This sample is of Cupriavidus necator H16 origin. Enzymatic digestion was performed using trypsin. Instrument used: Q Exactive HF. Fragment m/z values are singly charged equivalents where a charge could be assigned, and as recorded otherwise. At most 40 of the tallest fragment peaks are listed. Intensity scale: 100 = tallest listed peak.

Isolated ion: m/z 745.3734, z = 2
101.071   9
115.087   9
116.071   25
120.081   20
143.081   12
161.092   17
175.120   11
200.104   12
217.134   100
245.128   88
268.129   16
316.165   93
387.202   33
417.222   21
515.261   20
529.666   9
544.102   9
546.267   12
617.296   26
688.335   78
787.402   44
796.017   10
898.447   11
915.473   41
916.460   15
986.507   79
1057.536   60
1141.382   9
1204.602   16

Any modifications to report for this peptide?
No, none.

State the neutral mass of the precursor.
1488.732 Da, found by subtracting 1.00728 from the m/z and multiplying the difference by 2.

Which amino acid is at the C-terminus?
Arginine, written R.

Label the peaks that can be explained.
175.120 y1, 417.222 y4, 546.267 y5, 617.296 y6, 688.335 y7, 787.402 y8, 915.473 y9, 986.507 y10, 1057.536 y11, 1204.602 y12, 898.447 y9-17, 268.129 b3-18, 161.092 a2, 115.087 internal AA-28, 143.081 internal AA, 200.104 internal AQ, 217.134 internal PF-28, 245.128 internal PF, 316.165 internal PFA, 387.202 internal PFAA, 515.261 internal PFAAQ, 101.071 immonium Q, 120.081 immonium F

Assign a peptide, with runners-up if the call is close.
STPFAAQVAAENAGR (prob. 99%)